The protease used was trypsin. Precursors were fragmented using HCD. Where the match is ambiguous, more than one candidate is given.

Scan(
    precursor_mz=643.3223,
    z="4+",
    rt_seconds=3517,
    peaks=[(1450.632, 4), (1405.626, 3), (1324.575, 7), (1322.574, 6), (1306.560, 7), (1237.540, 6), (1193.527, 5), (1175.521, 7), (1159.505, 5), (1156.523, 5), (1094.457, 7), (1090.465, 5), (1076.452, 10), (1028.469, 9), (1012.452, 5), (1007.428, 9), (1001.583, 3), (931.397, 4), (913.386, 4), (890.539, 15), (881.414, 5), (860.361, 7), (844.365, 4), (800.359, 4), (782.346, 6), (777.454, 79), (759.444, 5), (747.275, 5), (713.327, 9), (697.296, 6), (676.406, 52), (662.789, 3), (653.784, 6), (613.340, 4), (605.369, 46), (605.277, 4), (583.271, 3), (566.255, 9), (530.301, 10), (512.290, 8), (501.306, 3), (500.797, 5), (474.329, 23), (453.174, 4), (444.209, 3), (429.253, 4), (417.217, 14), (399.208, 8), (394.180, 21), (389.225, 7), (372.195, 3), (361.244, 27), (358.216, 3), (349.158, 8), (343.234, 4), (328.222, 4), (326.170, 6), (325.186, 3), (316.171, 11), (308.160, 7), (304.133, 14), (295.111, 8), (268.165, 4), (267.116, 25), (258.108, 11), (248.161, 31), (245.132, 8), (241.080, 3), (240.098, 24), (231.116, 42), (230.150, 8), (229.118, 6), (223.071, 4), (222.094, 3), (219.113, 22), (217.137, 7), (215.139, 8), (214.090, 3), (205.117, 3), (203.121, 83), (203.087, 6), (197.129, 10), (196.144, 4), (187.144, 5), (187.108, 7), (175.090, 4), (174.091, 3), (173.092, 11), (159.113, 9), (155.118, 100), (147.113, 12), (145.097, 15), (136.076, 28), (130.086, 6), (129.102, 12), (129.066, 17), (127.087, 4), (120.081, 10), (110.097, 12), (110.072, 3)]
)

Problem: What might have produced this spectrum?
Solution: VMYMGEEHLFSVEQITAMLLTK
Confidence in the match: 99%

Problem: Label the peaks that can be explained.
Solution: immonium H at 110.072; immonium F at 120.081; y(1)-H2O+ at 129.102; y(1)-NH3+ at 130.086; immonium Y at 136.076; int TA-CO at 145.097; y(1)+ at 147.113; int SV-CO at 159.113; int TA at 173.092; int SV at 187.108; int IT-CO at 187.144; int IT-H2O at 197.129; a(2)+ at 203.121; int IT at 215.139; int ML-CO at 217.137; int VE at 229.118; y(2)-H2O+ at 230.150; b(2)+ at 231.116; int EQ-H2O at 240.098; int ML at 245.132; y(2)+ at 248.161; int EQ at 258.108; int MY-CO at 267.116; int MY at 295.111; int TAM at 304.133; int AML at 316.171; int LLT at 328.222; y(3)-H2O+ at 343.234; int MLL at 358.216; y(3)+ at 361.244; b(3)+ at 394.180; int ITAM at 417.217; int AMLL at 429.253; int SVEQ at 444.209; int GEEH at 453.174; y(4)+ at 474.329; y(9)-H2O++ at 500.797; y(5)+ at 605.369; b(11)-H2O++ at 653.784; b(11)++ at 662.789; y(6)+ at 676.406; y(7)-H2O+ at 759.444; y(7)+ at 777.454; y(8)+ at 890.539; b(9)+ at 1090.465; b(10)+ at 1237.540; b(11)-H2O+ at 1306.560; b(11)+ at 1324.575; b(12)-H2O+ at 1405.626